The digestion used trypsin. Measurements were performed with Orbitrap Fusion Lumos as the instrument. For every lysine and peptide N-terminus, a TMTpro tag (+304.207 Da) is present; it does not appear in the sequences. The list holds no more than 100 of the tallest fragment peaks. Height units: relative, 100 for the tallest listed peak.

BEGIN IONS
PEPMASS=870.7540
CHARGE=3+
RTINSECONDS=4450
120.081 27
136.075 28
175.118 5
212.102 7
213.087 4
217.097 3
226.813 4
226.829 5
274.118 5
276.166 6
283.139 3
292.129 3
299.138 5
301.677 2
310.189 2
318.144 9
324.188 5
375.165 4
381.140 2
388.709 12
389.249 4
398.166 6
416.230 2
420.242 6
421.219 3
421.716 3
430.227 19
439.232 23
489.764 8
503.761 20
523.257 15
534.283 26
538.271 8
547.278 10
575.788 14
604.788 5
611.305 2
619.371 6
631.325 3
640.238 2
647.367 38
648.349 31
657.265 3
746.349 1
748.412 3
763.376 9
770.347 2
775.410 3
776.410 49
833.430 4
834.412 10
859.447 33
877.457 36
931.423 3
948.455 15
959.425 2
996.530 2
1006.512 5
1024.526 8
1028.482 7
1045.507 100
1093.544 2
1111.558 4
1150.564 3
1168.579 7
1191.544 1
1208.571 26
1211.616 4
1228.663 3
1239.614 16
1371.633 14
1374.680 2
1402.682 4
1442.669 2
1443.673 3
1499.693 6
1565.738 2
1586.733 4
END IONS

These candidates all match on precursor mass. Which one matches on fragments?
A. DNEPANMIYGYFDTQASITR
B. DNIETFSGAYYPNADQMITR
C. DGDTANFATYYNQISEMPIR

B
Ion types: b and y; matched: 5 for A, 26 for B and 2 for C.

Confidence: 99%
Annotated peaks: 120.08 immonium F, 136.08 immonium Y, 175.12 y1, 212.10 int(PN), 274.12 int(FSG-H2O), 276.17 y2, 283.14 int(PNA), 292.13 int(FSG), 375.17 int(YPN), 389.25 y3, 398.17 int(PNAD), 420.24 b1, 523.26 y9++, 534.28 b2, 604.79 y10++, 619.37 a3, 631.33 y5-NH3, 647.37 b3, 648.35 y5, 657.27 int(PNADQM), 746.35 y6-NH3, 748.41 a4, 763.38 y6, 776.41 b4, 834.41 y7, 859.45 b5-H2O, 877.46 b5, 931.42 y8-NH3, 948.46 y8, 996.53 a6, 1006.51 b6-H2O, 1024.53 b6, 1028.48 y9-NH3, 1045.51 y9, 1093.54 b7-H2O, 1111.56 b7, 1150.56 b8-H2O, 1168.58 b8, 1191.54 y10-NH3, 1208.57 y10, 1211.62 a9, 1239.61 b9, 1371.63 y11, 1374.68 a10, 1402.68 b10, 1442.67 y12, 1443.67 y12 iso1, 1499.69 y13, 1565.74 b11, 1586.73 y14